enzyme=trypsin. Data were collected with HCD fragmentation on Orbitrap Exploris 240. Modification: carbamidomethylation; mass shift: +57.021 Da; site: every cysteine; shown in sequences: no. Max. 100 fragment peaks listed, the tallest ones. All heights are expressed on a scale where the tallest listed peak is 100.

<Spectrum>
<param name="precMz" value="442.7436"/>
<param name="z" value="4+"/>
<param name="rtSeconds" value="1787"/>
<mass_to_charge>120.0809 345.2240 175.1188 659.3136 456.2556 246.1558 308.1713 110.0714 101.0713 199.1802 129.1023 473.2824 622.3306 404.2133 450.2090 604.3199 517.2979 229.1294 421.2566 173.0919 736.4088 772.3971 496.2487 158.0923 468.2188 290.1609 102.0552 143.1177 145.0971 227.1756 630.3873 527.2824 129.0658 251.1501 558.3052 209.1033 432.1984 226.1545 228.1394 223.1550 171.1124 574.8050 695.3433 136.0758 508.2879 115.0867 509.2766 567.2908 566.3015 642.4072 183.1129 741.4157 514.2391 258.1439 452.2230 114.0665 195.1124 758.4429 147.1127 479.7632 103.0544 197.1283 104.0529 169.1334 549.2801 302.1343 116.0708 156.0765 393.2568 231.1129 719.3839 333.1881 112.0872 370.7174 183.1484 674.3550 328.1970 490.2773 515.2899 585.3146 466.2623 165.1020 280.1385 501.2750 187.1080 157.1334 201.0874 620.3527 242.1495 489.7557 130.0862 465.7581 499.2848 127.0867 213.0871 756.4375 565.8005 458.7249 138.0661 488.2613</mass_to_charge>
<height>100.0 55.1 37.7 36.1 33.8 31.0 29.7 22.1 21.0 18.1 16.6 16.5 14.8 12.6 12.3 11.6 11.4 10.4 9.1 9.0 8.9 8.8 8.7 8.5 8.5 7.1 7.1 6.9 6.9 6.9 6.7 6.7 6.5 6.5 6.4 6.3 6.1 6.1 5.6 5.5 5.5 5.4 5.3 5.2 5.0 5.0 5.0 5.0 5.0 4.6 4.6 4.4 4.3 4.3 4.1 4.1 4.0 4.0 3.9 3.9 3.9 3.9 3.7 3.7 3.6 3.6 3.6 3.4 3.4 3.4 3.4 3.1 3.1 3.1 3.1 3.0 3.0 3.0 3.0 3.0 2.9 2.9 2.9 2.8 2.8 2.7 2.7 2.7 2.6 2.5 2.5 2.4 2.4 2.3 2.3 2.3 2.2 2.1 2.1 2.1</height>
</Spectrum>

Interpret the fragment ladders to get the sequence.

Converting the precursor at m/z 442.7436 (4+) to neutral mass gives 1766.945 Da.

From the C-terminus, the y series, with water plus one proton (19.018) as its origin:
y1 175.1188: +156.1010 = R
y2 246.1558: +71.0370 = A
y3 345.2240: +99.0682 = V
y4 473.2824: +128.0584 = Q
y5 620.3527: +147.0703 = F
End of the y ladder to MH+: 1147.60 = a stretch that the mass alone does not identify

b fragments, read from the N-terminus, starting with one proton (1.007):
b2 171.1124: +170.1051 = a gap consistent with A + V, or G + L/I
b3 308.1713: +137.0589 = H
b4 421.2566: +113.0853 = L/I
b5 508.2879: +87.0313 = S
b6 622.3306: +114.0427 = N
b7 719.3839: +97.0533 = P

b 719.3839 plus y 620.3527 differs from the neutral mass plus two protons by 429.22 = a stretch that the mass alone does not identify

What the steps support is {170.1051}HLSNP{429.22}FQVAR; they leave the rest open. I and L are not distinguished.

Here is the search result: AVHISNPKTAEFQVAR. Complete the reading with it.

Gap 170.1051 -> AV (170.106)
Gap 429.22 -> KTAE (429.222)
Total: 1766.943 Da calculated, 1766.945 Da from the precursor.

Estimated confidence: 0.99
Fragment ions: 120.08 [imm(F)], 345.22 [y3], 175.12 [y1], 456.26 [y4-NH3], 246.16 [y2], 308.17 [b3], 110.07 [imm(H)], 101.07 [imm(Q)], 473.28 [y4], 622.33 [b6], 604.32 [b6-H2O], 229.13 [y2-NH3], 421.26 [b4], 173.09 [internal TA], 158.09 [y1-NH3], 290.16 [b3-H2O], 102.06 [imm(E)], 143.12 [a2], 145.10 [internal TA-CO], 527.28 [internal PKTAE], 251.15 [internal HI], 226.15 [internal PK], 223.16 [internal HI-CO], 171.11 [b2], 574.81 [b11^2], 508.29 [b5], 452.22 [internal HISN], 302.13 [internal TAE], 719.38 [b7], 112.09 [imm(R-NH3)], 674.36 [y12^2], 328.20 [y3-NH3], 490.28 [b5-H2O], 501.28 [b10-H2O^2], 201.09 [internal AE], 620.35 [y5], 465.76 [b9-H2O^2], 565.80 [b11-H2O^2]